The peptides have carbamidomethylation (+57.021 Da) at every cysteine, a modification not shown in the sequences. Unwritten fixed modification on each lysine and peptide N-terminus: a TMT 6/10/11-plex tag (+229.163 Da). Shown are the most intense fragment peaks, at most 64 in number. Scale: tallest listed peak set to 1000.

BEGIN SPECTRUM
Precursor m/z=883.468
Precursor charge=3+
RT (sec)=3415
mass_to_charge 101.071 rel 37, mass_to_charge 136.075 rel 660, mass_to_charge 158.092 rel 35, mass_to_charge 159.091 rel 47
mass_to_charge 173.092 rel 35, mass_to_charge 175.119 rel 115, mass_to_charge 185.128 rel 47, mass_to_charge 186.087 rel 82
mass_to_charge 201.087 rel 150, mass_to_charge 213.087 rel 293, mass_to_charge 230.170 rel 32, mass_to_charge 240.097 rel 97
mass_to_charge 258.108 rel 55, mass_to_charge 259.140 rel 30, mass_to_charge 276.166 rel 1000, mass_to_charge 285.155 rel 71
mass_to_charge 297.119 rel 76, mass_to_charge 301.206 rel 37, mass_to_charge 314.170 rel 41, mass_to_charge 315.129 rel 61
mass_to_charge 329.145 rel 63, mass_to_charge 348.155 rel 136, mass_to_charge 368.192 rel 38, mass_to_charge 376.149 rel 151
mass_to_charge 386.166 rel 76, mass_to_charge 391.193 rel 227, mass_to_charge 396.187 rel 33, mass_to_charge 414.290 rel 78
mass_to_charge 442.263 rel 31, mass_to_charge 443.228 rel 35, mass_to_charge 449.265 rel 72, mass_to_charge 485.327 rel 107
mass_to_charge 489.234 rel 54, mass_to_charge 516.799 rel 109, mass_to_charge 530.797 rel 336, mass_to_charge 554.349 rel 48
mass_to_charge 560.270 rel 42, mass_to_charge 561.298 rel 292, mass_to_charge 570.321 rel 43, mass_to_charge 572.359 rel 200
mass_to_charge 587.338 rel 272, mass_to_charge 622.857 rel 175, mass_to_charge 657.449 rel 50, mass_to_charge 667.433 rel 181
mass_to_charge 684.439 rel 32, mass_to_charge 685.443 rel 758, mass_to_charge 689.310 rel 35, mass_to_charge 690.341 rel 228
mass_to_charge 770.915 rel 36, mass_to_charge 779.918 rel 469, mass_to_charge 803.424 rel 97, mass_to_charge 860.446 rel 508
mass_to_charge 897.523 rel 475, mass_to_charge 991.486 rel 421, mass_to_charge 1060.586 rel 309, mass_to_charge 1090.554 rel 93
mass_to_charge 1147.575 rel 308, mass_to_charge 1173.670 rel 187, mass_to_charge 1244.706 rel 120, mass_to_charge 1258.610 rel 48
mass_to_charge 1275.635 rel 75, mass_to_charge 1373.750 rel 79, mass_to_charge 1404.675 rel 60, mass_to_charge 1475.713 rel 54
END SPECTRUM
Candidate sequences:
1. AIASLPDYLAEQGVMGIEGIDTR, 0.99
Chemical formula: C113[13C]4H191N28[15N]O38S; Cleavages seen: 20 of 22; Species: Oceanidesulfovibrio marinus; Observed mass: 2647.382 Da; Order taken from the database: P6-D7, G19-I20
Fragment matches:
ion	m/z
y1	175.119
y2	276.166
y3	391.193
y5	561.298
y6	690.341
y7	803.424
y8	860.446
y9	991.486
y10	1090.554
y11	1147.575
y12	1275.635
y13	1404.675
y14	1475.713
b1	301.206
b2	414.290
b3	485.327
b4	572.359
b5	685.443
b7	897.523
b8	1060.586
b9	1173.670
b10	1244.706
b11	1373.750
y1-NH3	158.092
y2-NH3	259.140
y12-NH3	1258.610
b4-H2O	554.349
b5-H2O	667.433
a5	657.449
int. AE-CO	173.092
int. IA	185.128
int. QG	186.087
int. AE	201.087
int. PD	213.087
int. EQ-H2O	240.097
int. EQ	258.108
int. QGV	285.155
int. EQG-H2O	297.119
int. LAE	314.170
int. EQG	315.129
int. AEQ	329.145
int. PDY	376.149
int. AEQG	386.166
int. LPDY	489.234
int. PDYLA	560.270
int. PDYLAE	689.310
imm Q	101.071
imm Y	136.075
tag ion	230.170

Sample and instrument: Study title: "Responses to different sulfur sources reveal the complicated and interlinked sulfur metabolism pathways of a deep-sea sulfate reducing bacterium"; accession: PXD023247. This sample is of Oceanidesulfovibrio marinus origin. Enzyme used for proteolysis: trypsin. MS2 spectra: HCD, acquired on Q Exactive Plus.